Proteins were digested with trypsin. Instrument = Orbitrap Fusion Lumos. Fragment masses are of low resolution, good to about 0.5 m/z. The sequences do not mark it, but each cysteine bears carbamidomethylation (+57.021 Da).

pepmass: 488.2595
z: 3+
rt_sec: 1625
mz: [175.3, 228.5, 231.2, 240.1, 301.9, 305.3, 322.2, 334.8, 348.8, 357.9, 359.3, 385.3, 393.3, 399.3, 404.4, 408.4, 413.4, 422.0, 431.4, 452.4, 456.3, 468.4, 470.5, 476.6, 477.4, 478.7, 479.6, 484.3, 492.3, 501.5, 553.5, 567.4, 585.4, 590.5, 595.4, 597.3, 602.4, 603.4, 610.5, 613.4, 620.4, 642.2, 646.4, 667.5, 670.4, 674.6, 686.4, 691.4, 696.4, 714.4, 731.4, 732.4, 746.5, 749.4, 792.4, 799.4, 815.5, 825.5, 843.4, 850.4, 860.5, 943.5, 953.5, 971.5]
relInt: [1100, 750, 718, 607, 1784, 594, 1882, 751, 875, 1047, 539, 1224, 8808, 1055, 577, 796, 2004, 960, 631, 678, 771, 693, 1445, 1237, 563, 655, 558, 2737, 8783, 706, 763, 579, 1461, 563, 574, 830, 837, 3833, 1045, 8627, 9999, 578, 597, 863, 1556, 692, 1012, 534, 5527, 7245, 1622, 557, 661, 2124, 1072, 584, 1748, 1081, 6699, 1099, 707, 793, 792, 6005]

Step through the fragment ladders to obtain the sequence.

Precursor m/z 488.2595, charge 3+, neutral mass 1461.757 Da.

y ions in order from the C-terminus, measured from water plus a proton (19.018):
y1 175.3: +156.3 = R
y2 322.2: +146.9 = F
y3 393.3: +71.1 = A
y4 492.3: +99.0 = V
y5 620.4: +128.1 = K/Q
y6 749.4: +129.0 = E
y7 850.4: +101.0 = T
Gap between the last y ion and the whole peptide (MH+): 612.4 = a gap that this step does not resolve

b series, reading in from the N-terminus, initial value a proton (1.007):
b 385.3: +384.3 = a gap that this step does not resolve
b 484.3: +99.0 = V
b 613.4: +129.1 = E
b 714.4: +101.0 = T
b 843.4: +129.0 = E
b 971.5: +128.1 = K/Q

Partial sequence: <384.3>VETE(K/Q)VAFR.

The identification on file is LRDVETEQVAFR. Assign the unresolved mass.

384.3 = LRD (calculated 384.212)
Calculated mass 1461.758 Da; observed 1461.757 Da.

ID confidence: 99%
Annotated peaks: 175.3 (y1), 305.3 (y2-NH3), 322.2 (y2), 348.8 (b6-H2O++), 357.9 (b6++), 385.3 (b3), 393.3 (y3), 413.4 (b7-H2O++), 456.3 (a4), 484.3 (b4), 492.3 (y4), 585.4 (a5), 595.4 (b5-H2O), 597.3 (y10++), 602.4 (y5-H2O), 603.4 (y5-NH3), 613.4 (b5), 620.4 (y5), 696.4 (b6-H2O), 714.4 (b6), 731.4 (y6-H2O), 749.4 (y6), 825.5 (b7-H2O), 843.4 (b7), 850.4 (y7), 953.5 (b8-H2O), 971.5 (b8)